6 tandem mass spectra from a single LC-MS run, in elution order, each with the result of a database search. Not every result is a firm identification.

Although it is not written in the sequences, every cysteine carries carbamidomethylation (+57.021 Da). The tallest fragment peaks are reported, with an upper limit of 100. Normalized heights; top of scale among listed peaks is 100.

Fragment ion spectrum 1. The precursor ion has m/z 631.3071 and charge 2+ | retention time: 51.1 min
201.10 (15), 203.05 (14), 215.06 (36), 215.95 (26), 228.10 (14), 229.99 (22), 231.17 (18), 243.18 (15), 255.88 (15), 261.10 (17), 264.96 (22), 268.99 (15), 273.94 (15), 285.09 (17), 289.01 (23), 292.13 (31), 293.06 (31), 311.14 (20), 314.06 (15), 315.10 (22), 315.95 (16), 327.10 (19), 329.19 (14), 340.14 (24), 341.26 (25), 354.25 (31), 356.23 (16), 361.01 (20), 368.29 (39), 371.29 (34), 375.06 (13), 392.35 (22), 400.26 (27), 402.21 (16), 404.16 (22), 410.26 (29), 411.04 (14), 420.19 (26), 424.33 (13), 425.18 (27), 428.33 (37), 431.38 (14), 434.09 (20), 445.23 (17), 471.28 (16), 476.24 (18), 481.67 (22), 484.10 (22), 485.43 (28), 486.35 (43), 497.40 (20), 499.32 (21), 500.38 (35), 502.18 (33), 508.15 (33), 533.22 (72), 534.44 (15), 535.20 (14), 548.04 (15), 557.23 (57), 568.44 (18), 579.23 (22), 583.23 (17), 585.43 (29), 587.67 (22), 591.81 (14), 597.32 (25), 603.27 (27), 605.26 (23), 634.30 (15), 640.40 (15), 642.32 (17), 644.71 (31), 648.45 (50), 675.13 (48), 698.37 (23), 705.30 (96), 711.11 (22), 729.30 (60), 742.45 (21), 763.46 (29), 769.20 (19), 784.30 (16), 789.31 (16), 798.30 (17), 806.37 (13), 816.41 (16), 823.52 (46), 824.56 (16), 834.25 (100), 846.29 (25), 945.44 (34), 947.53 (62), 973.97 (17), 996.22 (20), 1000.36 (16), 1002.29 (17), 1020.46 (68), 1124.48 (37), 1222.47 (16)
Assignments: 315.10 b4, 361.01 y3, 400.26 a5, 410.26 b5-H2O, 428.33 b5, 476.24 y4, 533.22 y5, 557.23 b6, 634.30 y6, 705.30 y7, 729.30 b8, 834.25 y8, 947.53 y9
Putative IDs:
  SGAVLQ[+0.9840]ATGDADR - very high
Theoretical neutral mass: 1260.5946 Da
Share of listed intensity explained: 24%

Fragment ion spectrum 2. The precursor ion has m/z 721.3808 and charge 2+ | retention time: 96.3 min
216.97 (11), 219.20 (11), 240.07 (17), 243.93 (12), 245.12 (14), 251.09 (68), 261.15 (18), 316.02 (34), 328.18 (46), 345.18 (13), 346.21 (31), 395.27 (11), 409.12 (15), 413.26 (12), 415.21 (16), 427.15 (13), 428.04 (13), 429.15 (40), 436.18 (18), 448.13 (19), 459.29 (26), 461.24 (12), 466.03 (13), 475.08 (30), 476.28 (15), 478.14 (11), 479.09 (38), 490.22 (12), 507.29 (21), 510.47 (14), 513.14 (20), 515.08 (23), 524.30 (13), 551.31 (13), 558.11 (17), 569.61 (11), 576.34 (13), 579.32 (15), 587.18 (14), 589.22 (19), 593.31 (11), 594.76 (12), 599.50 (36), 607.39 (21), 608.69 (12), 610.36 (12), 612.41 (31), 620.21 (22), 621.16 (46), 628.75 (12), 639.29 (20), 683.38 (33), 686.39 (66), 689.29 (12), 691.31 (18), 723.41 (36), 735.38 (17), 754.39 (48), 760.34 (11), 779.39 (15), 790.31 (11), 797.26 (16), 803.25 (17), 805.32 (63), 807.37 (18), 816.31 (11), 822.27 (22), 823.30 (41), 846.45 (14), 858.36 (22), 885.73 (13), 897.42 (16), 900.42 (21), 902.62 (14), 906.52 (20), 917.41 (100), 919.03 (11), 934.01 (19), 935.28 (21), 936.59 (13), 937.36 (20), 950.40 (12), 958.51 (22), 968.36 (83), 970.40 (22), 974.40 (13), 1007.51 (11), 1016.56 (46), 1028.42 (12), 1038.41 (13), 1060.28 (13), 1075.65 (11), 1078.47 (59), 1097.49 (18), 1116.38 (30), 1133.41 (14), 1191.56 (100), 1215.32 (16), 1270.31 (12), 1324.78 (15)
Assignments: 251.09 b2, 346.21 b3-H2O, 409.12 y3, 507.29 b4, 524.30 y4, 620.21 b5, 621.16 y5, 689.29 b6-H2O, 735.38 y6, 822.27 y7, 900.42 b8-H2O, 935.28 y8, 1078.47 y9, 1191.56 y10
Putative IDs:
  HLLE[+14.0157]LSNPDYAR - high
Theoretical neutral mass: 1440.7361 Da
Share of listed intensity explained: 20%

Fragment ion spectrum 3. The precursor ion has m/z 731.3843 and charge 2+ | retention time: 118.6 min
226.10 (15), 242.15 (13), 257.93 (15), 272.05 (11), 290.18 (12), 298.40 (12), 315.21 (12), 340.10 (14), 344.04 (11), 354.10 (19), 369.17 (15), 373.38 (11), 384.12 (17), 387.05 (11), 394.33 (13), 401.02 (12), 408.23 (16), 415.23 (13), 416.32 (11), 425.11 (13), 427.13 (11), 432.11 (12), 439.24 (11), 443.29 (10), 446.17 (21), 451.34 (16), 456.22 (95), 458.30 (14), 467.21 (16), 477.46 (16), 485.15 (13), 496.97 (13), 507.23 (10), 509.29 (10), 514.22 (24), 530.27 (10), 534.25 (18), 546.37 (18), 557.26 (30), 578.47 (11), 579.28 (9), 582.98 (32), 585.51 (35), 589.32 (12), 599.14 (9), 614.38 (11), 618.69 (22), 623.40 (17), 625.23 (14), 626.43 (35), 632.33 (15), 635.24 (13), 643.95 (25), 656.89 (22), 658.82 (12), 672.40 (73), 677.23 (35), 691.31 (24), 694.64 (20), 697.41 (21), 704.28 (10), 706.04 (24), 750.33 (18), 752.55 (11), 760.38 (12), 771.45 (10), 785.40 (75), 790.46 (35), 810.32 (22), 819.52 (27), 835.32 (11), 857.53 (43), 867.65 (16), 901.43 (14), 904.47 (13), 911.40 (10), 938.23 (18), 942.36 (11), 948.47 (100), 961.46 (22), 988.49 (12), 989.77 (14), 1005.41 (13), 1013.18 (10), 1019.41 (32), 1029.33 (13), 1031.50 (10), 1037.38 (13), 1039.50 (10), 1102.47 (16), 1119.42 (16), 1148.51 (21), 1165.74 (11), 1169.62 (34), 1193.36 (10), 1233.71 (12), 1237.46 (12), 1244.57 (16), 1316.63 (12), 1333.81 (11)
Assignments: 415.23 a4, 425.11 b4-H2O, 443.29 b4 or y4-NH3, 514.22 b5, 557.26 y5, 672.40 y6, 677.23 b6, 785.40 y7, 790.46 b7, 948.47 y8, 1019.41 y9, 1148.51 y10, 1244.57 b11
Putative IDs:
  AVE[+14.0157]EAYIDPEIAK - moderate
  AVEE[+14.0157]AYIDPEIAK - very low
Same sequence; the site is what is uncertain.
From protein: Stress-induced protein 1 (CGC20_22930, Q4JHN0)

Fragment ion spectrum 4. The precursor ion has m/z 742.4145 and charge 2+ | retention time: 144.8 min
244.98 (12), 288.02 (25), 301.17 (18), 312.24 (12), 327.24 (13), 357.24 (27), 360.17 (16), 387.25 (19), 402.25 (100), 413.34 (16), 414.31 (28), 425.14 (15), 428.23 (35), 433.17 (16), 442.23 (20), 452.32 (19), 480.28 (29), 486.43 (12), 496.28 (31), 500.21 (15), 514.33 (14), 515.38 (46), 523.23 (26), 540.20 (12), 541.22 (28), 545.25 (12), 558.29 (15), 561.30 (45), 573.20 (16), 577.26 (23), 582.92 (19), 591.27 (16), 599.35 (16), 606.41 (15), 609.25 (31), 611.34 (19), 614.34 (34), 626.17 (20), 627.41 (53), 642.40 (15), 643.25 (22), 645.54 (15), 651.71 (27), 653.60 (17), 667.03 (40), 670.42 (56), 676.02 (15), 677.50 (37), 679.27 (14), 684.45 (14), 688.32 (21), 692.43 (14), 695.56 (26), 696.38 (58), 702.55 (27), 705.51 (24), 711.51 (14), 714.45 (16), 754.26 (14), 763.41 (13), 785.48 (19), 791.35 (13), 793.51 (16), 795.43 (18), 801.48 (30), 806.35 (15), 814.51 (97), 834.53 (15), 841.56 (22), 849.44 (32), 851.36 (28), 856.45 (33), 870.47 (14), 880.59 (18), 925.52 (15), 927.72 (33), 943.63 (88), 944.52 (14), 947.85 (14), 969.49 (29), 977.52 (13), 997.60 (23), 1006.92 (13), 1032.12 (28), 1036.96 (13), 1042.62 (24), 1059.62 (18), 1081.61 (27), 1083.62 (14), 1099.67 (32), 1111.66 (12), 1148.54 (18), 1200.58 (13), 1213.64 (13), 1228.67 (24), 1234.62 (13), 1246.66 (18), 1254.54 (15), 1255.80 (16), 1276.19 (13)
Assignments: 357.24 a4, 402.25 y3, 414.31 a5, 442.23 b5, 515.38 y4, 523.23 b6-H2O, 614.34 y5, 670.42 b7, 814.51 y7, 870.47 b9, 925.52 y8-H2O, 943.63 y8, 944.52 y8+i, 969.49 b10, 1042.62 y9, 1081.61 y10-H2O, 1099.67 y10, 1228.67 y11
Putative IDs:
  LAAEGVQ[+0.9840]AEVINLR - very high
Theoretical neutral mass: 1482.8042 Da
Share of listed intensity explained: 30%

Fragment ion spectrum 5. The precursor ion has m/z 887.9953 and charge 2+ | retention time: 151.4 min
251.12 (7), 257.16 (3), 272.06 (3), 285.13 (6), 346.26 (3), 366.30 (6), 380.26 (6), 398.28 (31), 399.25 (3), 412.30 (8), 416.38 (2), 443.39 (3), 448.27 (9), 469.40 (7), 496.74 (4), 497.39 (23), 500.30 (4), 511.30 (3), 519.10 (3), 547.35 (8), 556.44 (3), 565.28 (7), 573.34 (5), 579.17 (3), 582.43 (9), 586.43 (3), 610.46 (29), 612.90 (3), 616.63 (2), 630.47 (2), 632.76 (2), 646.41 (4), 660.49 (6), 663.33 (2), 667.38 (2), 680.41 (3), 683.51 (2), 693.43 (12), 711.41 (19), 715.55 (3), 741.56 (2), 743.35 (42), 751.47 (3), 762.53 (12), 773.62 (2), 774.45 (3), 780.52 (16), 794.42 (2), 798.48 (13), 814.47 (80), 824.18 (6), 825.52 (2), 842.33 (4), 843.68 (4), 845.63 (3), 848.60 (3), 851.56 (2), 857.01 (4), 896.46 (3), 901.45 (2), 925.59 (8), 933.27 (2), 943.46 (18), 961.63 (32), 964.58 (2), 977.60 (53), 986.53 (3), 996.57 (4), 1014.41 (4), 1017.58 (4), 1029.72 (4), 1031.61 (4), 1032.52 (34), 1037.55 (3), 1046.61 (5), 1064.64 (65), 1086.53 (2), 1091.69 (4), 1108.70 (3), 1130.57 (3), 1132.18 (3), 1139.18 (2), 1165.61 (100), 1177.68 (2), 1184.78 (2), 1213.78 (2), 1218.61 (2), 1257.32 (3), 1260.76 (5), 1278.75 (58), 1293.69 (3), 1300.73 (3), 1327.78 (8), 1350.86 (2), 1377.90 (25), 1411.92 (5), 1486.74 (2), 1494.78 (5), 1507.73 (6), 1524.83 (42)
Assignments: 251.12 b2, 380.26 b3-H2O, 398.28 b3, 399.25 b3+i, 448.27 y4, 469.40 a4, 497.39 b4, 547.35 y5, 582.43 a5, 610.46 b5, 646.41 y6, 683.51 a6, 693.43 b6-H2O, 711.41 b6, 743.35 y7, 780.52 b7-H2O, 798.48 b7, 814.47 y8, 943.46 b8-H2O, 961.63 b8, 977.60 y9, 1032.52 b9, 1046.61 y10-H2O, 1064.64 y10, 1165.61 y11, 1260.76 y12-H2O, 1278.75 y12, 1327.78 b12, 1377.90 y13, 1524.83 y14
Putative IDs:
  IHFVLTSYAPVVSAE[+14.0157]K - high
Theoretical neutral mass: 1773.9665 Da
Share of listed intensity explained: 76%

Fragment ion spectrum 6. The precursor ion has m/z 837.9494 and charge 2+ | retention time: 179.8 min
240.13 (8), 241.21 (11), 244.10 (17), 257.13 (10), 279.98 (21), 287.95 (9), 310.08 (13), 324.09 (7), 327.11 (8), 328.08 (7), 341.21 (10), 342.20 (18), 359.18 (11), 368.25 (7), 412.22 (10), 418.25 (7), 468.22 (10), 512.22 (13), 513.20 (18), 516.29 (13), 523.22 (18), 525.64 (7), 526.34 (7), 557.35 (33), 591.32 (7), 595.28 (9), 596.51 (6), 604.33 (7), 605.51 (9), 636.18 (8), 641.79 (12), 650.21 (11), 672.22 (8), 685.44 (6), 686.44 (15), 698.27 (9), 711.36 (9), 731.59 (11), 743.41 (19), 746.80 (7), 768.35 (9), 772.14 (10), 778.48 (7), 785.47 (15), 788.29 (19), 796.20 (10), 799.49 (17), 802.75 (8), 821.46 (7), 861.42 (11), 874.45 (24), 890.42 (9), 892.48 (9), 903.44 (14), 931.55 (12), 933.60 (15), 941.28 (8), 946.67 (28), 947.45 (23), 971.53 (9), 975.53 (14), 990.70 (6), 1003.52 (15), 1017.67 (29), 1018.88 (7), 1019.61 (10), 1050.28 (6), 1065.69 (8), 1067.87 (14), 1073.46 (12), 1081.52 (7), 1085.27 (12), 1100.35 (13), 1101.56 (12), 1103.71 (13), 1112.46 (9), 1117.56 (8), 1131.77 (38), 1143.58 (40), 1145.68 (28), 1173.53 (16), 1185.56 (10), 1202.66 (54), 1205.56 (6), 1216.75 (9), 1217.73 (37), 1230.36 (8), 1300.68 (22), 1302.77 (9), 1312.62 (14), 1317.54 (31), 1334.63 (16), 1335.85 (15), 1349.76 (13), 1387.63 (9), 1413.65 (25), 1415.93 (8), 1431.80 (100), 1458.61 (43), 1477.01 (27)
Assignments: 244.10 y2, 324.09 b3-H2O, 342.20 b3, 516.29 a5, 526.34 b5-H2O, 557.35 y5, 672.22 b6, 686.44 y6, 743.41 b7, 778.48 y14-H2O²⁺, 785.47 y7, 890.42 b8, 971.53 b9-H2O, 1003.52 y9, 1131.77 y10, 1202.66 y11, 1205.56 b11, 1300.68 b12-H2O, 1413.65 b13-H2O, 1431.80 b13, 1477.01 y13
Putative IDs:
  TPE[+14.0157]MAQAFVESLIPK - high
Theoretical neutral mass: 1673.8698 Da
Share of listed intensity explained: 31%

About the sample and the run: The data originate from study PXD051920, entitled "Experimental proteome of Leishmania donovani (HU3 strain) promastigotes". The sample comes from Leishmania donovani. Deep proteome profiling of Leishmania donovani HU3 promastigotes used for proteogenomic re-annotation of the genome, including new protein-coding genes, N-terminal extensions and post-translational modifications. A single cultured sample was digested by different procedures (S-Trap or in-gel, trypsin or chymotrypsin) and analysed by LC-MS/MS; there are no experimental groups. Conditions of this sample: strain: HU3; material: promastigote cells; time: mid-logarithmic growth phase; medium: RPMI with 10% fetal bovine serum and hemin. Digestion enzyme: trypsin. The spectra were recorded on LTQ Orbitrap Velos. Fragment masses are of low resolution, good to about 0.5 m/z.